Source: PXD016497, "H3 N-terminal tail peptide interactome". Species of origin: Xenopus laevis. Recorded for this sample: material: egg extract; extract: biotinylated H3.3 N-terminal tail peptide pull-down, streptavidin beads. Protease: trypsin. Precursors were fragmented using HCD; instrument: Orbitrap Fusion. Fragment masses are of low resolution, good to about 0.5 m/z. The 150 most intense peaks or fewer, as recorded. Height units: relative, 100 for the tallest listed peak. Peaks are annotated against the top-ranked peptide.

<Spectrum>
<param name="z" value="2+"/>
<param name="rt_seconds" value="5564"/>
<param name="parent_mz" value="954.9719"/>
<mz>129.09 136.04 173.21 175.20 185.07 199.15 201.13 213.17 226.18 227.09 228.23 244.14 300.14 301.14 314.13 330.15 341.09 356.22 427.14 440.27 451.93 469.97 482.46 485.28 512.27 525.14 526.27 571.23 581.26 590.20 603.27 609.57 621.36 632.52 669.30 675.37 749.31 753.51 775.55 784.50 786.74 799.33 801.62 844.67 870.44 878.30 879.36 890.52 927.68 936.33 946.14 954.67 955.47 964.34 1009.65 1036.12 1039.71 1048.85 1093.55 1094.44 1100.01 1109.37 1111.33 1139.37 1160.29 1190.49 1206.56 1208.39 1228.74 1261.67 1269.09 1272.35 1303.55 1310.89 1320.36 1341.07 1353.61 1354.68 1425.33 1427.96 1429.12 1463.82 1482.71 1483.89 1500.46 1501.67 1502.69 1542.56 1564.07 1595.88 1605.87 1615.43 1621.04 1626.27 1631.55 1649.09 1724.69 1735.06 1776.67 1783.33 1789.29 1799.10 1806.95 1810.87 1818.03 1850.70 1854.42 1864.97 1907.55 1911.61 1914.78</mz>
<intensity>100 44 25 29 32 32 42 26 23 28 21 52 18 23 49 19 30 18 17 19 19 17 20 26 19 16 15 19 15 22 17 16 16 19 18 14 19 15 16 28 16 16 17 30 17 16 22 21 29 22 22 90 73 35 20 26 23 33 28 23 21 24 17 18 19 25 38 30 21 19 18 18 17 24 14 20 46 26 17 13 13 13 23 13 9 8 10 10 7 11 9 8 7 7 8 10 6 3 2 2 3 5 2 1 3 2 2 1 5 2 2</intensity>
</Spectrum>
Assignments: y1 (175.20); y5 (621.36); y6 (749.31); y8 (964.34); y9 (1093.55); y10 (1206.56); y11 (1353.61); y12 (1482.71); y13 (1595.88); b2 (201.13); b3 (314.13); b4 (427.14); b15 (1735.06); y5-H2O (603.27); a2 (173.21); a6 (675.37); p-H2O(2+) (946.14); y9 13C (1094.44); y11 13C (1354.68); y12 13C (1483.89)
Likeliest peptide: AELLEFLESQQESMVR
Match confidence: almost certain
Runners-up: none close
Chemical formula: C82H133N21O29S
Theoretical neutral mass: 1907.9299 Da
Error: -0.3 ppm
Intensity explained: 22%
Residues the ladder does not order: A1-E2, S9-Q10, E12-V15